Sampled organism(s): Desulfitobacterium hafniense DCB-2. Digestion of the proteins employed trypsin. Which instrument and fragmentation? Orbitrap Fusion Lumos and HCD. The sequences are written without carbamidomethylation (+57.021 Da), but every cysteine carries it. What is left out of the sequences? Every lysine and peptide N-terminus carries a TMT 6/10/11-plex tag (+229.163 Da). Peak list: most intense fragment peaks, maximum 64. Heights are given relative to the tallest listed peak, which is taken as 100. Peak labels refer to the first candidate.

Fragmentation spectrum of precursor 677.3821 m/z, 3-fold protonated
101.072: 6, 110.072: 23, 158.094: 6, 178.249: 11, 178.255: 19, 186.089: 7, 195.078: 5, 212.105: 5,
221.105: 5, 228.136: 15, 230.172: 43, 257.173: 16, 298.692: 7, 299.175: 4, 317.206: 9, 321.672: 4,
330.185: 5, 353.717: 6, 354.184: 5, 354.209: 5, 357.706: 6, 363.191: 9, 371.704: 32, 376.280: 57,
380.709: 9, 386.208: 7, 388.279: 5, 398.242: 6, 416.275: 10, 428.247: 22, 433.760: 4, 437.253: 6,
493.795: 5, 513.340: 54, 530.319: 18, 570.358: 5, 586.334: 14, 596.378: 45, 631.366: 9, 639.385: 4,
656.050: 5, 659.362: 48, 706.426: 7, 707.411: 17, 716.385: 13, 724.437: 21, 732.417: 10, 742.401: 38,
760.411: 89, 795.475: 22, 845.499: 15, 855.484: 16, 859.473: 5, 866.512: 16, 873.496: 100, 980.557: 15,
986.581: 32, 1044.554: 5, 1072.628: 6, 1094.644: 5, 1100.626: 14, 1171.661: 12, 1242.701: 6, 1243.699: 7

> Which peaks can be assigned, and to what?
- 376.280: y1 +K
- 513.340: y2 +H
- 257.173: y2 2+
- 859.473: y5 +AQM[Oxidation]
- 1044.554: y7 +NA
- 317.206: b1 +S
- 416.275: b2 +V
- 530.319: b3 +N
- 659.362: b4 +E
- 760.411: b5 +T
- 873.496: b6 +L
- 986.581: b7 +L
- 1100.626: b8 +N
- 1171.661: b9 +A
- 1242.701: b10 +A
- 596.378: y3-CH4SO
- 724.437: y4-CH4SO
- 386.208: y4-NH3 2+
- 795.475: y5-CH4SO
- 866.512: y6-CH4SO
- 980.557: y7-CH4SO
- 742.401: b5-H2O
- 855.484: b6-H2O
- 388.279: a2
- 631.366: a4
- 732.417: a5
- 845.499: a6
- 1072.628: a8
- 656.050: p-CH4SO 3+
- 158.094: internal NA-CO
- 186.089: internal NA
- 228.136: internal LN
- 299.175: internal LNA
- 101.072: immonium Q
- 110.072: immonium H
- 230.172: tag ion
- 1243.699: b10 isotope

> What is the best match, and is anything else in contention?
SVNETLLNAAQM[Oxidation]HK (almost certain)

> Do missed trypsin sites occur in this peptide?
Zero.

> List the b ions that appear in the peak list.
b1, b2, b3, b4, b5, b6, b7, b8, b9 and b10.

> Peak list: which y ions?
y1, y2, y5 and y7.

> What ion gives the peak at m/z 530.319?
The peak at m/z 530.319 belongs to b3, i.e. the first 3 residues (SVN), charge 1+.